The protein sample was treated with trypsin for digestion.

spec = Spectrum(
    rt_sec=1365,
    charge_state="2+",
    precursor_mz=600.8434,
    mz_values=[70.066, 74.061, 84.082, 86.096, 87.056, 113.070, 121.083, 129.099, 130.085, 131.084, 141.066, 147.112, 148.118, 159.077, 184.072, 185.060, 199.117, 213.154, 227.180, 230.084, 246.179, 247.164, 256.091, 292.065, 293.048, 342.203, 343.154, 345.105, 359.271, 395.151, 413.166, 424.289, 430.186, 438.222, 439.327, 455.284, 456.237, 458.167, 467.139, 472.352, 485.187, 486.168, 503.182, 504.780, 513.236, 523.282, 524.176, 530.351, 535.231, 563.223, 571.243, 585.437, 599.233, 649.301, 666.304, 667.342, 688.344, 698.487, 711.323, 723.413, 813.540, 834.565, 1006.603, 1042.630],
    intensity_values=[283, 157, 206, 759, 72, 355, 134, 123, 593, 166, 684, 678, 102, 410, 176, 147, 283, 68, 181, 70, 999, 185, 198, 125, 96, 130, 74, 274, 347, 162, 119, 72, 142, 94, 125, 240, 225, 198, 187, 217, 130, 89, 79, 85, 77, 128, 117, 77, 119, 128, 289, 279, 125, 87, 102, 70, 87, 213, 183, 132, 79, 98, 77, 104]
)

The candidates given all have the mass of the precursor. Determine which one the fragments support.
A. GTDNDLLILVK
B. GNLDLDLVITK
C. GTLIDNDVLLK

A, which is GTDNDLLILVK. How many b and y ions does each candidate match? 9 for A, 1 for B and 4 for C.

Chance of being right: 99%
Annotation: 246.179 [y2], 86.096 [imm(L/I)], 141.066 [b2-H2O], 147.112 [y1], 130.085 [y1-NH3], 159.077 [b2], 359.271 [y3], 585.437 [y5], 345.105 [int(DND)], 455.284 [y8-H2O²⁺], 472.352 [y4], 84.082 [imm(K-NH3)], 256.091 [b3-H2O], 711.323 [b7-H2O], 227.180 [int(LL)], 131.084 [a2], 74.061 [imm(T)], 342.203 [int(DLL)], 439.327 [int(LILV)], 599.233 [b6-NH3], 1042.630 [y9], 148.118 [y1 M+1], 486.168 [b5-NH3], 503.182 [b5], 813.540 [y7], 87.056 [imm(N)]